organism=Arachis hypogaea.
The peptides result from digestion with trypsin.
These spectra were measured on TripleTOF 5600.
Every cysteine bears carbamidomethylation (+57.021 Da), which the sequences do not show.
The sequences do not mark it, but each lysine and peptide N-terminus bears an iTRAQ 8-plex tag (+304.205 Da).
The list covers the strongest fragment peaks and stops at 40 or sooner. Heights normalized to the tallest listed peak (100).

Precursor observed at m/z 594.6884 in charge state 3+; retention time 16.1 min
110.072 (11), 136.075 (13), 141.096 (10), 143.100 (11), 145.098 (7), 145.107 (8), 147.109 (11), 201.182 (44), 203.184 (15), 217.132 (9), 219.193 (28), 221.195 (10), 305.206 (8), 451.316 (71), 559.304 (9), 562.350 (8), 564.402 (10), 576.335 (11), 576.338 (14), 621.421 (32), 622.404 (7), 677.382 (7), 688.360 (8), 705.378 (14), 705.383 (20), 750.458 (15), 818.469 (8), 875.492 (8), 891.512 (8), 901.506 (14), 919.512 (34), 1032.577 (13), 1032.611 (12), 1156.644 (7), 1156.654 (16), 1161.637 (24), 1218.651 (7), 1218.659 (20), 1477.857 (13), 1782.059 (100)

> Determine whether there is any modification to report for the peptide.
The answer is no.

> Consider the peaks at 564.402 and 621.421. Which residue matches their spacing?
Subtraction gives 57.019, which matches the residue mass of glycine (G) (57.021).

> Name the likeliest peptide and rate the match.
RDELTLEGIK, firm, 99%

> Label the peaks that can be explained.
y1 = 451.316; y2 = 564.402; b2 = 576.338; y3 = 621.421; a3 = 677.382; b3-NH3 = 688.360; b3 = 705.383; y4 = 750.458; b4 = 818.469; a5 = 891.512; b5-H2O = 901.506; b5 = 919.512; b7 = 1161.637; b8 = 1218.659; p = 1782.059

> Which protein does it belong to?
RNA helicase (Ahy_A07g036260, A0A445CFQ1), residues 669 to 678 (not unique: other genes encoding it, 8).

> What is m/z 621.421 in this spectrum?
The ion observed at m/z 621.421 is y3. It represents the last 3 residues (GIK), charge 1+.

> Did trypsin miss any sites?
Uncut after R1; total 1.